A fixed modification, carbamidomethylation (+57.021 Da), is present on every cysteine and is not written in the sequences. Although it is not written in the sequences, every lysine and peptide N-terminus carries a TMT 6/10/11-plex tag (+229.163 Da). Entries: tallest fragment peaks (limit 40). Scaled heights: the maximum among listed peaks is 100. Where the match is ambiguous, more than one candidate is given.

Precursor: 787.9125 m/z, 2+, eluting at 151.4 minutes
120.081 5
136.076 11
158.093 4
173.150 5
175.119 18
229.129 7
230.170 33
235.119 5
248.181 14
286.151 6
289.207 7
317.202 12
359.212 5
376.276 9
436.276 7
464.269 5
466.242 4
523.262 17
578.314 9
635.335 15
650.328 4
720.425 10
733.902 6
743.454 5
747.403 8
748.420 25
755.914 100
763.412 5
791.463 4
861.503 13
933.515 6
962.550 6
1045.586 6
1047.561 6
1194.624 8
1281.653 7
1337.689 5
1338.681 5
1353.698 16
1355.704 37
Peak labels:
* 120.081 = Imm-F
* 136.076 = Imm-Y
* 158.093 = y1-NH3+
* 175.119 = y1+
* 230.170 = intact tag
* 286.151 = y2-NH3+
* 289.207 = a1+
* 317.202 = b1+
* 436.276 = a2+
* 464.269 = b2+
* 466.242 = y3+
* 578.314 = b3+
* 635.335 = b4+
* 650.328 = y5-CH4SO+
* 720.425 = a5+
* 748.420 = b5+
* 755.914 = prec-CH4SO++
* 763.412 = y6-CH4SO+
* 861.503 = b6+
* 933.515 = y8-CH4SO+
* 962.550 = b7+
* 1045.586 = b8-CH4SO+
* 1047.561 = y9-CH4SO+
* 1194.624 = y10-CH4SO+
Top hit: SFNGLLTM[Oxidation]YQR (0.99)
Error: -1.3 ppm
Explained intensity: 68%
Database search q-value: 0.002
Taxon: Homo sapiens
Measured neutral mass: 1573.810 Da
Order not fixed by the main ion series: Y9-Q10

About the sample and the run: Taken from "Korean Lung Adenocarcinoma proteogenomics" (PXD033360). Sample species: Homo sapiens. Sample details: material: lung tissue; clinical group: never-smoker lung adenocarcinoma without EGFR or ALK alteration; extract: tryptic peptides, high-pH reversed-phase fraction, global proteome; fraction: 17. Digestion of the proteins employed trypsin. The instrument in this experiment was Q Exactive; ions were fragmented by HCD.